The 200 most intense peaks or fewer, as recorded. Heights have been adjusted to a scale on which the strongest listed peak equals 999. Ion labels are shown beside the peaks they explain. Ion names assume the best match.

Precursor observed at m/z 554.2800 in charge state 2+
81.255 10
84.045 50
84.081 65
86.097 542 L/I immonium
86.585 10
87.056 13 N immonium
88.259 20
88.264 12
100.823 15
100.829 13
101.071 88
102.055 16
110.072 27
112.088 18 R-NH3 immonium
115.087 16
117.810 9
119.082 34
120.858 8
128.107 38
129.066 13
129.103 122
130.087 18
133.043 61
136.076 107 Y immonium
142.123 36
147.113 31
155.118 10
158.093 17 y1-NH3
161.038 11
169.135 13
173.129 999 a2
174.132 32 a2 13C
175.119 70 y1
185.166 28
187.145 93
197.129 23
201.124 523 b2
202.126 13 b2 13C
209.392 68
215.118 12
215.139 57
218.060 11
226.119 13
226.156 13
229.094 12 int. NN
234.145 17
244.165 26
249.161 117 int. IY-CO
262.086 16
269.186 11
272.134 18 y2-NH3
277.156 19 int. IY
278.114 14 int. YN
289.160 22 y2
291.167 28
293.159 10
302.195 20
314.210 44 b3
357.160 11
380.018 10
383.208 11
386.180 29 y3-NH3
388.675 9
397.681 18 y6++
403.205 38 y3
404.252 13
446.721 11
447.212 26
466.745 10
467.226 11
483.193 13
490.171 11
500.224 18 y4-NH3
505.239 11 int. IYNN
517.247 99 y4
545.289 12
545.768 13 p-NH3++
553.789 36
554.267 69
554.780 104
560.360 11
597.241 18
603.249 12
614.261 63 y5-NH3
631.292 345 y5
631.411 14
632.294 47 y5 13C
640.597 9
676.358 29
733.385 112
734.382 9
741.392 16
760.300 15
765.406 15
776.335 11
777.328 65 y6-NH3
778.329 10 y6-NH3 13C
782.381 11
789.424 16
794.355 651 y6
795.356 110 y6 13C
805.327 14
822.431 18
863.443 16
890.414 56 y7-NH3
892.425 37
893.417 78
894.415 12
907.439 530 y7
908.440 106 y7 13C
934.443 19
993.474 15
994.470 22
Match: TVIYNNNNR [confident]
Formula: C46H74N16O16 | Calculated monoisotopic mass: 1106.5469 Da | Source protein: Ig-like domain-containing protein (A0A452TR36) | Order not fixed by the main ion series: T1-V2

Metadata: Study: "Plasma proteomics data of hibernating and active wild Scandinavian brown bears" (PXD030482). Organism(s): Ursus arctos arctos. Sample details: material: blood plasma (EDTA); extract: 50K MWCO filter permeate. The enzyme used for digestion was trypsin. Instrument used: Q Exactive HF. Fragmentation used: HCD.